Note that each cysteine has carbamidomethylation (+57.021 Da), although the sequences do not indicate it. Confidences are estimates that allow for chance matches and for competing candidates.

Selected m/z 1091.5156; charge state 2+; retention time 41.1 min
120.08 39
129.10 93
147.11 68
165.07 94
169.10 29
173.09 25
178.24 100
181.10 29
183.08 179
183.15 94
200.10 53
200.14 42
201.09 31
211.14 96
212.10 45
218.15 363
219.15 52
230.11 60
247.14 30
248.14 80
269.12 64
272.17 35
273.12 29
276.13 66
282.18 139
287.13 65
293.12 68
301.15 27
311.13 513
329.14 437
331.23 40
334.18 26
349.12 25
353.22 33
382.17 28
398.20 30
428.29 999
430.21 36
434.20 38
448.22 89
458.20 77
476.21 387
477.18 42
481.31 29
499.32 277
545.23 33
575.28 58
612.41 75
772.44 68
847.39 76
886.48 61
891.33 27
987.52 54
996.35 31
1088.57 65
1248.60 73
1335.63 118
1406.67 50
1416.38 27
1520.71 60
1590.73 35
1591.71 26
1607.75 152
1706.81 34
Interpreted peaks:
- 147.11: y1 +K
- 218.15: y2 +A
- 331.23: y3 +I
- 428.29: y4 +P
- 499.32: y5 +A
- 612.41: y6 +L
- 772.44: y7 +C
- 886.48: y8 +N
- 987.52: y9 +T
- 1088.57: y10 +T
- 1248.60: y11 +C
- 1335.63: y12 +S
- 1406.67: y13 +A
- 1520.71: y14 +N
- 1607.75: y15 +S
- 1706.81: y16 +V
- 201.09: b2 +[+42.0106]-GT
- 329.14: b3 +Q
- 476.21: b4 +F
- 575.28: b5 +V
- 847.39: b8 +SNA
- 129.10: y1-18
- 200.14: y2-18
- 1590.73: y15-17
- 183.08: b2-18
- 311.13: b3-18
- 458.20: b4-18
- 173.09: a2
- 301.15: a3
- 448.22: a4
- 169.10: internal-AP
- 183.15: internal-PI-28
- 211.14: internal-PI
- 212.10: internal-TQ-18
- 219.15: internal-FV-28
- 230.11: internal-TQ
- 247.14: internal-FV
- 248.14: internal-QF-28
- 273.12: internal-SNA
- 276.13: internal-QF
- 282.18: internal-LAP
- 334.18: internal-FVS
- 349.12: internal-SCT
- 353.22: internal-APIA
- 477.18: internal-CTTN
- 120.08: imm F
Possible peptides:
1. [+42.0106]-GTQFVSNASCTTNCLAPIAK | 90%
PTMs: acetylation on the N-terminus | Chemical formula: C91H148N26O32S2 | Error: -1.3 ppm | Backbone bonds with an ion: 18 of 19 | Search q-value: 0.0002 | Neutral mass: 2181.017 Da | Residues the ladder does not order: G1-T2

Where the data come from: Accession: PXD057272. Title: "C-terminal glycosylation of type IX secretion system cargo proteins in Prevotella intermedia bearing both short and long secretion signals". Biological source: Prevotella intermedia ATCC 25611 = DSM 20706. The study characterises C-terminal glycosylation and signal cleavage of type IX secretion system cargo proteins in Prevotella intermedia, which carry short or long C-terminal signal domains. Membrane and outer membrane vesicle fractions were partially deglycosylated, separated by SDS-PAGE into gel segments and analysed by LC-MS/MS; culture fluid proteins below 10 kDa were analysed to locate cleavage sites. Sample conditions: strain: ATCC 25611; medium: brain-heart infusion and tryptic soy broth with hemin, vitamin K and cysteine; time: 24 h growth. Proteins were cut into peptides with trypsin. Spectra were acquired on Orbitrap Fusion Lumos.